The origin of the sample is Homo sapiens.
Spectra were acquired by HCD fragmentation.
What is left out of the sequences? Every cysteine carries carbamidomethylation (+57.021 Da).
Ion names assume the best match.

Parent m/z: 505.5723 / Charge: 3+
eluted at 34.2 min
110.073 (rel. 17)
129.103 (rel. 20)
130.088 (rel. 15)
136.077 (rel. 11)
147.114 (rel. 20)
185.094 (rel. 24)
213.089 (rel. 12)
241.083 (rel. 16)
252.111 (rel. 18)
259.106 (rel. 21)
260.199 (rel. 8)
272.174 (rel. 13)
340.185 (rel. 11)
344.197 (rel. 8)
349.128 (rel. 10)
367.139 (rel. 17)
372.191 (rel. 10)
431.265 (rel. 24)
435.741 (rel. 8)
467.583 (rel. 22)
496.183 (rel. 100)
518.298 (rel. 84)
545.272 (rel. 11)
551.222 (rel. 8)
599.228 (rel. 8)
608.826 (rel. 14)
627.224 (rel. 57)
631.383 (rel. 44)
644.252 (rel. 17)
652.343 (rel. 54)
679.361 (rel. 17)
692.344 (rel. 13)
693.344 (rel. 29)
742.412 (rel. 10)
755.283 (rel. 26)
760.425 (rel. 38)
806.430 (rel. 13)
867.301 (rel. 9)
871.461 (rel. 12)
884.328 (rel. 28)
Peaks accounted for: y1 +K = 147.114, y2 +I = 260.199, y4 +GN = 431.265, y5 +S = 518.298, y6 +L = 631.383, y7 +E = 760.425, b2 +HN = 252.111, b3 +D = 367.139, b4 +E = 496.183, b5 +M = 627.224, b6 +Q = 755.283, b7 +E = 884.328, y1-H2O = 129.103, y1-NH3 = 130.088, y7-H2O = 742.412, y8-NH3 = 871.461, y8-H2O²⁺ = 435.741, b3-H2O = 349.128, b7-NH3 = 867.301, a5 = 599.228, internal SGN = 259.106, internal LSGN = 372.191, imm H = 110.073
Rank 1: HNDEMQELSGNIK
Confidence: near certain, 99%
Not ruled out: none found
Formula: C61H99N19O24S | Theoretical neutral mass: 1513.6831 Da | Order not shown by the fragments: H1-N2, G10-N11